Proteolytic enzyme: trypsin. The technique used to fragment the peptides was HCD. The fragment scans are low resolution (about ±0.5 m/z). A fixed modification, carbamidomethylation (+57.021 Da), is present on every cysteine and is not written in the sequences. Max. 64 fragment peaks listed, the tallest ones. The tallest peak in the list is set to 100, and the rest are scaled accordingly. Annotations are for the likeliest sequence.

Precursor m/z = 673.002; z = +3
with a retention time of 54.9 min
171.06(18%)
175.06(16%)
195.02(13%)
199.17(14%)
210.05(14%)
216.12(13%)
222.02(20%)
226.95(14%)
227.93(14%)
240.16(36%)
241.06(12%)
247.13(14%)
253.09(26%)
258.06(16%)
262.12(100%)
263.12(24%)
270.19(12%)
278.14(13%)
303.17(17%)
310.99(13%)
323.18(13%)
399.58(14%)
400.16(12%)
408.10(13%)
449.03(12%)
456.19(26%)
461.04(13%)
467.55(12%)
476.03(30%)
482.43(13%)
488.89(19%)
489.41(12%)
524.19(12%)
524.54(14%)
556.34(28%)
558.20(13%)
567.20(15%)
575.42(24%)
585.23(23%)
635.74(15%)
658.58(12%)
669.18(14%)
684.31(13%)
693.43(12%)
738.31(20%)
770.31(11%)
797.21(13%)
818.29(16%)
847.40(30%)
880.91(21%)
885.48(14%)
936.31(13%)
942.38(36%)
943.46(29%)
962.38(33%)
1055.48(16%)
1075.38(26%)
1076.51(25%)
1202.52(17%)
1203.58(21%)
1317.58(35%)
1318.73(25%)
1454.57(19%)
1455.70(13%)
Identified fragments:
ion	m/z
y(1)	175.06
y(2)	262.12
y(4)	476.03
y(6)	738.31
y(7)	885.48
y(8)	942.38
y(9)	1055.48
y(10)	1202.52
y(11)	1317.58
y(12)	1454.57
y(15)++	880.91
b(2)	258.06
b(8)	962.38
b(9)	1075.38
b(10)++	567.20
b(2)-H2O	240.16
b(7)-H2O	797.21
b(7)++ or b(4)-H2O	408.10
y(11) 13C	1318.73
y(12) 13C	1455.70
Suggested sequence: KEPAHHDFLGFYVVDSR (very strong, 99%)
PTMs: none
Elemental formula: C93H133N25O26
Bonds covered: 11 of 16
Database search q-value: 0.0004